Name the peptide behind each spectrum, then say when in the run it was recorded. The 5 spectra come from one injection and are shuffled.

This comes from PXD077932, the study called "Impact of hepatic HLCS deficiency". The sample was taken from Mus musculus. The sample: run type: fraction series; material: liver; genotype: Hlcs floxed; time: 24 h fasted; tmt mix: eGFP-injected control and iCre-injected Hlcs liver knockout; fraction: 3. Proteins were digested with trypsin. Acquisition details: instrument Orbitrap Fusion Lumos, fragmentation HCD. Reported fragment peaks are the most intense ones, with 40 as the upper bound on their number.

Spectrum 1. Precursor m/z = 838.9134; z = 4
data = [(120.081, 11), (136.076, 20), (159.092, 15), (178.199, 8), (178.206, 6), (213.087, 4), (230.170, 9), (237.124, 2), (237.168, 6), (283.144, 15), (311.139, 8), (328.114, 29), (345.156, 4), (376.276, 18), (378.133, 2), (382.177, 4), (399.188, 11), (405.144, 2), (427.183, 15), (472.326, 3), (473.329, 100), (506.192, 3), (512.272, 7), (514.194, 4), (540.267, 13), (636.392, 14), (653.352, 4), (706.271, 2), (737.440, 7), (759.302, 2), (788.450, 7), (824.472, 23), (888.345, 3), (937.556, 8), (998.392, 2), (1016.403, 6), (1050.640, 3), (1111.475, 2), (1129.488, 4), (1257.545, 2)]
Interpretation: YFAETM[Oxidation]EQLQNFTAWPDDVLISTYPK[TMT6plex]
Confidence in the match: high
Identified fragments: 120.081 (F immonium); 136.076 (Y immonium); 159.092 (W immonium); 213.087 (PD internal); 230.170 (tag ion); 237.168 (y2(2+)); 283.144 (a2); 311.139 (b2); 328.114 (PDD internal); 376.276 (y1); 378.133 (ETM[Oxidation] internal); 382.177 (b3); 405.144 (M[Oxidation]EQ internal); 427.183 (PDDV internal); 473.329 (y2); 506.192 (TM[Oxidation]EQ internal); 514.194 (WPDD internal); 540.267 (PDDVL internal); 636.392 (y3); 653.352 (PDDVLI internal); 737.440 (y4); 759.302 (b6); 824.472 (y5); 888.345 (b7); 937.556 (y6); 998.392 (b8-H2O); 1016.403 (b8); 1050.640 (y7); 1111.475 (b9-H2O); 1129.488 (b9); 1257.545 (b10)
RT: 75.7 min

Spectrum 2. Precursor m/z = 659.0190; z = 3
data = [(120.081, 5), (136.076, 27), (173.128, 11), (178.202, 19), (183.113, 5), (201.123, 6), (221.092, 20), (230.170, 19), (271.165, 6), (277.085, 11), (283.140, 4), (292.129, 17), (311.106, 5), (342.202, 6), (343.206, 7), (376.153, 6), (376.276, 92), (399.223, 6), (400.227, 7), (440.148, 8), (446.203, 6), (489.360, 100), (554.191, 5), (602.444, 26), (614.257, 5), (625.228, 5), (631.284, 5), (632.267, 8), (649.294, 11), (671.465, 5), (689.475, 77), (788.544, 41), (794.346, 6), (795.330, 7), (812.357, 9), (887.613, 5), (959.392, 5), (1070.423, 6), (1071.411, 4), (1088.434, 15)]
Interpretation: YGAATANYM[Oxidation]EVVSLLK[TMT6plex]
Confidence in the match: high
Identified fragments: 136.076 (Y immonium); 173.128 (SL-CO internal); 183.113 (SL-H2O internal); 201.123 (SL internal); 221.092 (b2); 230.170 (tag ion); 277.085 (M[Oxidation]E internal); 292.129 (b3); 311.106 (YM[Oxidation] internal); 376.153 (M[Oxidation]EV internal); 376.276 (y1); 440.148 (YM[Oxidation]E internal); 446.203 (b5-H2O); 489.360 (y2); 554.191 (NYM[Oxidation]E internal); 602.444 (y3); 631.284 (b7-H2O); 632.267 (b7-NH3); 649.294 (b7); 671.465 (y4-H2O); 689.475 (y4); 788.544 (y5); 794.346 (b8-H2O); 795.330 (b8-NH3); 812.357 (b8); 887.613 (y6); 959.392 (b9); 1070.423 (b10-H2O); 1071.411 (b10-NH3); 1088.434 (b10)
RT: 66.9 min

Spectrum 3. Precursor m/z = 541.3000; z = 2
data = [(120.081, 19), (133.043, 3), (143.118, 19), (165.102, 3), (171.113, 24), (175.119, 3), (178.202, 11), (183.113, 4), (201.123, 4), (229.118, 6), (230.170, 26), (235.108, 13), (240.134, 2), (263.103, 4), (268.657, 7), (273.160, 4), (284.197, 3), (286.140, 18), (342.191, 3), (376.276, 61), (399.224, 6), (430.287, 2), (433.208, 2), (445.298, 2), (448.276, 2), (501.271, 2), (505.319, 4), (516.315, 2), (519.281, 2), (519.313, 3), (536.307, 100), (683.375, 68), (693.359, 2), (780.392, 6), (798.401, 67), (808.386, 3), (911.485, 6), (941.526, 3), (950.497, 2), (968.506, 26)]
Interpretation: IGLDFC[Carbamidomethyl]K[TMT6plex]
Confidence in the match: high
Identified fragments: 120.081 (F immonium); 133.043 (C(cam) immonium); 143.118 (a2); 171.113 (b2); 201.123 (LD-CO internal); 229.118 (LD internal); 230.170 (tag ion); 235.108 (DF-CO internal); 263.103 (DF internal); 284.197 (b3); 286.140 (GLD internal); 376.276 (y1); 399.224 (b4); 433.208 (GLDF internal); 519.281 (y2-NH3); 536.307 (y2); 683.375 (y3); 780.392 (y4-H2O); 798.401 (y4); 911.485 (y5); 950.497 (y6-H2O); 968.506 (y6)
RT: 55.6 min

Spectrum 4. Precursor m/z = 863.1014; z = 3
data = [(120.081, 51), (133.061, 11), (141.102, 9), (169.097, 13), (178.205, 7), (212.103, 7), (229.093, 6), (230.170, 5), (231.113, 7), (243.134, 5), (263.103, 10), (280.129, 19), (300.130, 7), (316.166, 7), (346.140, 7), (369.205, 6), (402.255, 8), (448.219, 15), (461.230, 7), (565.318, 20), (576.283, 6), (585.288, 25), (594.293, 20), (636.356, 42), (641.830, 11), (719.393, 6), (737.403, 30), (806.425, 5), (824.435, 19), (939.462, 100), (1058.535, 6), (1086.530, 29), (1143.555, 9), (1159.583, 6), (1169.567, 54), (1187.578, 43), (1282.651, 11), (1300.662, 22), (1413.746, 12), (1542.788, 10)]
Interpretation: [TMT6plex]-ATYATSDFTLLELNNAANPAFN
Confidence in the match: high
Identified fragments: 120.081 (F immonium); 133.061 (y1); 141.102 (PA-CO internal); 169.097 (PA internal); 212.103 (NP internal); 229.093 (NN internal); 230.170 (tag ion); 243.134 (LE internal); 263.103 (y2-NH3); 280.129 (y2); 300.130 (NNA internal); 316.166 (PAF internal); 402.255 (b2); 448.219 (y4); 565.318 (b3); 636.356 (b4); 719.393 (b5-H2O); 737.403 (b5); 806.425 (b6-H2O); 824.435 (b6); 939.462 (b7); 1058.535 (a8); 1086.530 (b8); 1159.583 (a9); 1169.567 (b9-H2O); 1187.578 (b9); 1282.651 (b10-H2O); 1300.662 (b10); 1413.746 (b11); 1542.788 (b12)
RT: 73.8 min

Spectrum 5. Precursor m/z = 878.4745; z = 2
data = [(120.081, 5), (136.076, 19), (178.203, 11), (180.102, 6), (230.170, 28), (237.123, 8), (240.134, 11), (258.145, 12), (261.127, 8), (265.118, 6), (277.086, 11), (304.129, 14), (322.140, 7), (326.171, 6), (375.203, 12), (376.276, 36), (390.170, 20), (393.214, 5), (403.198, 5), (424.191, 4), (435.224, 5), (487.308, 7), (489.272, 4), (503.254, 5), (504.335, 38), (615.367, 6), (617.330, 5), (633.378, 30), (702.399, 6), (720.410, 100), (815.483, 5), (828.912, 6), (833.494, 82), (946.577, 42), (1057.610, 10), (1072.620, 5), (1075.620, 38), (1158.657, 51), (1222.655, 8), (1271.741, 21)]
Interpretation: VGTYLM[Oxidation]ELLSEQK[TMT6plex]
Confidence in the match: high
Identified fragments: 136.076 (Y immonium); 230.170 (tag ion); 237.123 (TY-CO internal); 240.134 (b3-H2O); 258.145 (b3); 261.127 (LM[Oxidation] internal); 265.118 (TY internal); 277.086 (M[Oxidation]E internal); 304.129 (GTY-H2O internal); 322.140 (GTY internal); 376.276 (y1); 390.170 (LM[Oxidation]E internal); 403.198 (b4-H2O); 424.191 (YLM[Oxidation] internal); 435.224 (GTYL internal); 487.308 (y2-NH3); 503.254 (LM[Oxidation]EL internal); 504.335 (y2); 615.367 (y3-H2O); 617.330 (b6-CH4SO); 633.378 (y3); 702.399 (y4-H2O); 720.410 (y4); 815.483 (y5-H2O); 833.494 (y5); 946.577 (y6); 1057.610 (y7-H2O); 1075.620 (y7); 1158.657 (y8-CH4SO); 1222.655 (y8); 1271.741 (y9-CH4SO)
RT: 66.2 min